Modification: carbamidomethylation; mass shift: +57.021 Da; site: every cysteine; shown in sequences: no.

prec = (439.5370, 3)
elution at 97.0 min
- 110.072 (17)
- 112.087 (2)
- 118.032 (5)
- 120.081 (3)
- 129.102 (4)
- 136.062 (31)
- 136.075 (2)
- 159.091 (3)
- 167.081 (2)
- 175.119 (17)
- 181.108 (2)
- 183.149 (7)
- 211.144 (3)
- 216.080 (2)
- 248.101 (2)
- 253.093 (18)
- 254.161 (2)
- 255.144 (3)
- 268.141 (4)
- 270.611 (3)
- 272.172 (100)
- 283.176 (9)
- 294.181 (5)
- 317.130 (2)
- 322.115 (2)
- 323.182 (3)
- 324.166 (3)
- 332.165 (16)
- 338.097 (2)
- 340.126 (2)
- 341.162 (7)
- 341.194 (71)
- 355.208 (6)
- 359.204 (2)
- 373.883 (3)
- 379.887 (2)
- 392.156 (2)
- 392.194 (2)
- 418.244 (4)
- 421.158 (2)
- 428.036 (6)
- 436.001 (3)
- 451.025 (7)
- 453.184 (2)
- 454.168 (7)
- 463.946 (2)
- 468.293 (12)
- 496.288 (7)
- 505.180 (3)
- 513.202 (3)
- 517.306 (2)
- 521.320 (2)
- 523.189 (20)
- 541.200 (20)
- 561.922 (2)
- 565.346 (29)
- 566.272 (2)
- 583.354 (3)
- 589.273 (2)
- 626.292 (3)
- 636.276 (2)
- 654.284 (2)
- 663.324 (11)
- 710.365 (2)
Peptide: HDSGGSLPLT[Phospho]PR
Reliability: confident, 99%
PTMs: phosphorylation on T10 | Molecular formula: C52H86N17O21P | Calculated monoisotopic mass: 1315.5922 Da | Mass error: -2.3 ppm | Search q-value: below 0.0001 | From protein: Protein HEXIM2 (HEXIM2, Q96MH2) | Protein's organism: Homo sapiens | Measured neutral mass: 1315.589 Da | Order taken from the database: H1-D2
Ions assigned:
- 110.072 (17) <immonium H>
- 112.087 (2) <immonium R-NH3>
- 118.032 (5) <unassigned>
- 120.081 (3) <unassigned>
- 129.102 (4) <unassigned>
- 136.062 (31) <unassigned>
- 136.075 (2) <unassigned>
- 159.091 (3) <unassigned>
- 167.081 (2) <unassigned>
- 175.119 (17) <y1+>
- 181.108 (2) <unassigned>
- 183.149 (7) <internal LP-CO>
- 211.144 (3) <internal LP>
- 216.080 (2) <unassigned>
- 248.101 (2) <unassigned>
- 253.093 (18) <b2+>
- 254.161 (2) <y2-H2O+>
- 255.144 (3) <y2-NH3+>
- 268.141 (4) <unassigned>
- 270.611 (3) <unassigned>
- 272.172 (100) <y2+>
- 283.176 (9) <y5-H3PO4++>
- 294.181 (5) <unassigned>
- 317.130 (2) <unassigned>
- 322.115 (2) <b3-H2O+>
- 323.182 (3) <unassigned>
- 324.166 (3) <unassigned>
- 332.165 (16) <y5++>
- 338.097 (2) <unassigned>
- 340.126 (2) <b3+>
- 341.162 (7) <unassigned>
- 341.194 (71) <unassigned>
- 355.208 (6) <y3-H3PO4+>
- 359.204 (2) <unassigned>
- 373.883 (3) <unassigned>
- 379.887 (2) <unassigned>
- 392.156 (2) <internal PLT[Phospho]>
- 392.194 (2) <unassigned>
- 418.244 (4) <unassigned>
- 421.158 (2) <unassigned>
- 428.036 (6) <unassigned>
- 436.001 (3) <unassigned>
- 451.025 (7) <unassigned>
- 453.184 (2) <y3+>
- 454.168 (7) <b5+>
- 463.946 (2) <unassigned>
- 468.293 (12) <y4-H3PO4+>
- 496.288 (7) <unassigned>
- 505.180 (3) <unassigned>
- 513.202 (3) <a6+>
- 517.306 (2) <unassigned>
- 521.320 (2) <unassigned>
- 523.189 (20) <b6-H2O+>
- 541.200 (20) <b6+>
- 561.922 (2) <unassigned>
- 565.346 (29) <y5-H3PO4+>
- 566.272 (2) <y4+>
- 583.354 (3) <unassigned>
- 589.273 (2) <unassigned>
- 626.292 (3) <a7+>
- 636.276 (2) <b7-H2O+>
- 654.284 (2) <b7+>
- 663.324 (11) <y5+>
- 710.365 (2) <unassigned>

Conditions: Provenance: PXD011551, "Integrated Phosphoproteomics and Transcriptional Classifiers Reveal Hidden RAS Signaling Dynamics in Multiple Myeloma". Sample origin: Homo sapiens. Sample conditions: health: multiple myeloma; strain: MM.1S; extract: phosphopeptide enrichment (Fe3+-IMAC). Proteins were cut into peptides with trypsin. The mass spectrometer used was Q Exactive Plus, with HCD as the fragmentation method.